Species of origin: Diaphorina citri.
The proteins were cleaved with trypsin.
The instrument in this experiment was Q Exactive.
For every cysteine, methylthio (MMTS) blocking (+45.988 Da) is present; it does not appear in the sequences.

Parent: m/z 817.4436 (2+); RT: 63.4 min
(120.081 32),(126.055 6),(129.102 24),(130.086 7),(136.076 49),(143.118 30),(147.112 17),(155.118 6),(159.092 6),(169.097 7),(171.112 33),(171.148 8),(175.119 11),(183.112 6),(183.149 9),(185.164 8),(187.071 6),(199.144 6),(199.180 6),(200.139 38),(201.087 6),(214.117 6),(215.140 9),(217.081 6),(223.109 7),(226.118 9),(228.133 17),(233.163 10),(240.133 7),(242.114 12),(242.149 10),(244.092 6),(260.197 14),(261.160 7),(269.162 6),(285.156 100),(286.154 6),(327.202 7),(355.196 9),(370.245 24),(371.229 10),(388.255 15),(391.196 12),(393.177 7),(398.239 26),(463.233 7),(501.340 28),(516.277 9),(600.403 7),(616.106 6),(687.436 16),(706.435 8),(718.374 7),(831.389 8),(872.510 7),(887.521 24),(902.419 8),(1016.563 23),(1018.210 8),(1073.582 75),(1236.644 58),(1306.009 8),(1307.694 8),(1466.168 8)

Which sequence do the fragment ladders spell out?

Precursor m/z 817.4436 at 2+ works out to 1632.873 Da neutral mass.

y ions: C-terminus first, starting mass water plus a proton (19.018):
y1 147.112: +128.094 = K
y2 260.197: +113.085 = L/I
y3 388.255: +128.058 = Q
y4 501.340: +113.085 = L/I
y5 600.403: +99.063 = V
y6 687.436: +87.033 = S
y8 887.521: +200.085 = a mass that would fit A + E
y9 1016.563: +129.042 = E
y10 1073.582: +57.019 = G
y11 1236.644: +163.062 = Y
How far from the last y ion to MH+? 397.24 = an unassigned stretch

b ladder as read from the N-terminus, with a proton (1.007) as the base:
b2 171.112: +170.105 = a mass that would fit A + V, or G + L/I
b3 285.156: +114.044 = N
b4 398.239: +113.083 = L/I

Reading, N- to C-terminus: <170.105>NLYGE<200.085>SVLQLK (unresolved stretches are given as masses). Each L may be isoleucine.

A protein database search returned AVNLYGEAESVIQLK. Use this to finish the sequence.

The gap of 170.105 is AV, calculated 170.106.
The gap of 200.085 is AE, calculated 200.080.
Whole peptide: calculated 1632.872 Da, measured 1632.873.

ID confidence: high
Peak annotations: 129.10 y1-H2O | 130.09 y1-NH3 | 136.08 Y immonium | 143.12 a2 | 147.11 y1 | 171.11 b2 | 187.07 internal GE | 200.14 internal NL-CO | 201.09 internal EA | 214.12 internal VN | 217.08 internal ES | 228.13 internal NL | 242.15 internal IQ | 260.20 y2 | 285.16 b3 | 327.20 internal VNL | 370.25 y3-H2O | 371.23 y3-NH3 | 388.26 y3 | 391.20 internal NLY | 398.24 b4 | 501.34 y4 | 600.40 y5 | 687.44 y6 | 887.52 y8 | 1016.56 y9 | 1073.58 y10 | 1236.64 y11